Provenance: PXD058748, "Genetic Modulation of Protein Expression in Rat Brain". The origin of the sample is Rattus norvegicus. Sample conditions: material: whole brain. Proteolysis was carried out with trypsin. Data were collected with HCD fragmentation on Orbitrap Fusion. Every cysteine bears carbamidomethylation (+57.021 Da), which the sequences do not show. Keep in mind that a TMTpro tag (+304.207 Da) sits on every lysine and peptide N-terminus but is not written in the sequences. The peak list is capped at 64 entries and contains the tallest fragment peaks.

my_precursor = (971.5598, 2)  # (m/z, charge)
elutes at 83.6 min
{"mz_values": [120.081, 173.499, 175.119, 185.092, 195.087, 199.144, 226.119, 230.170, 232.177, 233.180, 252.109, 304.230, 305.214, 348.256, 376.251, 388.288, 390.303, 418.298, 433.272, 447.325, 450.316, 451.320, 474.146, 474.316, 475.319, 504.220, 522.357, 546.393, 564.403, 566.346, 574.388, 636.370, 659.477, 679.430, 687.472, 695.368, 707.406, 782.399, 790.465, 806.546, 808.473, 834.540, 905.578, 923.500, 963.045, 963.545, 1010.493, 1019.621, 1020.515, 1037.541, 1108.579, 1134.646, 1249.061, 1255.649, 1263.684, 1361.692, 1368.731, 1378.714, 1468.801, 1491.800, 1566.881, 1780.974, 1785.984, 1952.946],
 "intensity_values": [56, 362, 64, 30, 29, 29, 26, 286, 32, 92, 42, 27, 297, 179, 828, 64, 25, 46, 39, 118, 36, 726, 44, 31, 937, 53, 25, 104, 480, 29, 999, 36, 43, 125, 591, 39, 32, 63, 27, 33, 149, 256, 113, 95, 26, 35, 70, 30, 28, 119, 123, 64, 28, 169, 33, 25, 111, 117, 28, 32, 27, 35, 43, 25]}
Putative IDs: {"AVVIFANDEDIK": "99%"}
Modifications: only the fixed ones; Calculated monoisotopic mass: 1941.1068 Da; Explained intensity: 80%; Bonds covered: 11 of 11; Precursor neutral mass: 1941.105 Da; Residues the ladder does not order: none
Labelled peaks:
ion	m/z
b3	574.388
b2	475.319
b1	376.251
y1	451.320
b4	687.472
y2	564.403
tag ion	305.214
b5	834.540
a1	348.256
y8	1255.649
y4	808.473
y3	679.430
y7	1108.579
y6	1037.541
a2	447.325
b10	1378.714
b6	905.578
y9	1368.731
a3	546.393
y5	923.500
b8	1134.646
Imm-F	120.081
internal NDED	474.146
a4	659.477
p-NH3++ iso1	963.545
b9	1263.684
a5	806.546
b11	1491.800
b7	1019.621
internal VV	199.144
y6-NH3	1020.515
y4-H2O	790.465
y11	1566.881
p-NH3++	963.045
b10-NH3	1361.692